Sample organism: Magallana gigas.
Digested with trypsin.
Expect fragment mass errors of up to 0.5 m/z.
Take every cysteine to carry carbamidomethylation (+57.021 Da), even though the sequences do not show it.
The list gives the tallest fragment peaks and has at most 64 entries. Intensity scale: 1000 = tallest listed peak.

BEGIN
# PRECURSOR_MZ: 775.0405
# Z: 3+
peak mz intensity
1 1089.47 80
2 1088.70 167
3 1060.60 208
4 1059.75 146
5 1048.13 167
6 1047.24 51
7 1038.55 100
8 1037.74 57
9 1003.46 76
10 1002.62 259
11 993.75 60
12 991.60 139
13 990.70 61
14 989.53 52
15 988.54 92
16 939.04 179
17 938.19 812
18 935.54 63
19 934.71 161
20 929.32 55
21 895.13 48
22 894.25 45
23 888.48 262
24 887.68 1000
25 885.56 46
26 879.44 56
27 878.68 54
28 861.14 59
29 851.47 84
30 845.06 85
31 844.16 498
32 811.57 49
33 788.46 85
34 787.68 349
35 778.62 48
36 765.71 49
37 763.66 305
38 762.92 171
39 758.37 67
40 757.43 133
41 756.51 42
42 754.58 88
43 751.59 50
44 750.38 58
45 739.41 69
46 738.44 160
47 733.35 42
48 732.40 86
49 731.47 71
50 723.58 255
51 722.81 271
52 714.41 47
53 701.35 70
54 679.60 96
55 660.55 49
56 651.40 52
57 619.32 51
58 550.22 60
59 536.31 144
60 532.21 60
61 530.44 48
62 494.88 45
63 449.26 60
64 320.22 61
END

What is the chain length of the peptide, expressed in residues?
Peptide length = 21 residues.

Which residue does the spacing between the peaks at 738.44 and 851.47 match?
The residue mass of leucine or isoleucine (L/I) is 113.08, which matches the gap of 113.03.

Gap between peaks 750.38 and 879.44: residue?
Delta = 129.06; match: glutamate (E) (residue mass 129.04).

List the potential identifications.
FGDETSLESNALAHLSDVYVR
Estimated probability: 0.90

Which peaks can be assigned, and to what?
b3 320.22
b4 449.26
y4 536.31
b5 550.22
b6-H2O 619.32
y5 651.40
y12 2+ 679.60
y13 2+ 722.81
b7-H2O 732.40
b7-H2O M+1 733.35
y6 738.44
y6 M+1 739.41
b7 750.38
y14 2+ 787.68
y15 2+ 844.16
y7 851.47
b8 879.44
y16 2+ 887.68
y17 2+ 938.19
y8 988.54
y8 M+1 989.53
y18 2+ 1002.62
y9 1059.75
y20 2+ 1088.70

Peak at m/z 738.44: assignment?
It is y6 at m/z 738.44: the last 6 residues (SDVYVR), charge 1+.

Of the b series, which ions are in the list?
b3, b4, b5, b7 and b8.

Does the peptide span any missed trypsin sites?
Zero.

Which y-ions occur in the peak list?
y4, y5, y6, y7, y8, y9, y12, y13, y14, y15, y16, y17, y18 and y20.